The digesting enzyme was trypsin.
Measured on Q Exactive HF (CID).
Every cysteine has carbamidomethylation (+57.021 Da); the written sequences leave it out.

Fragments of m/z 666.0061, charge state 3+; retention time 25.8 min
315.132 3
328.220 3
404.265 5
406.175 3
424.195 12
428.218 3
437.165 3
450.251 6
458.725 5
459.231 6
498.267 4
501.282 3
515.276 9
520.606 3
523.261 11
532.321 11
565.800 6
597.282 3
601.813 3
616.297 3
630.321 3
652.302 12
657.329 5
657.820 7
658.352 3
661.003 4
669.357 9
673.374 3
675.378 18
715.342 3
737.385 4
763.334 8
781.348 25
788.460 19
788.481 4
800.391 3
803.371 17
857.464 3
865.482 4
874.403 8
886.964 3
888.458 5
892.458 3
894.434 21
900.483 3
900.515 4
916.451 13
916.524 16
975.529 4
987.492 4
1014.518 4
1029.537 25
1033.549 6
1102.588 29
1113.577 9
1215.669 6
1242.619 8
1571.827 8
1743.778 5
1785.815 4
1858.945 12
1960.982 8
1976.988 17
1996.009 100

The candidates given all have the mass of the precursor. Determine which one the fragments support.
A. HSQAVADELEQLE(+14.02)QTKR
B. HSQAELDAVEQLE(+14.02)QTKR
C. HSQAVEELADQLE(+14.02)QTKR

HSQAVEELADQLE(+14.02)QTKR, listed as C. The number of matched b and y ions is 9 for A, 9 for B and 14 for C.

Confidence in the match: 90%
Fragment annotation: 1996.01 parent | 1102.59 y9 | 781.35 b7 | 894.43 b8 | 788.46 y6 | 675.38 y5 | 916.52 y7 | 424.20 b4 | 1858.95 y16 | 652.30 b6 | 532.32 y4 | 523.26 b5 | 763.33 b7-H2O | 1215.67 y10 | 450.25 y7-NH3 2+ | 404.27 y3 | 1014.52 y8-NH3 | 737.39 y12 2+ | 428.22 internal-QAVE | 315.13 internal-ADQ | 658.35 y5-NH3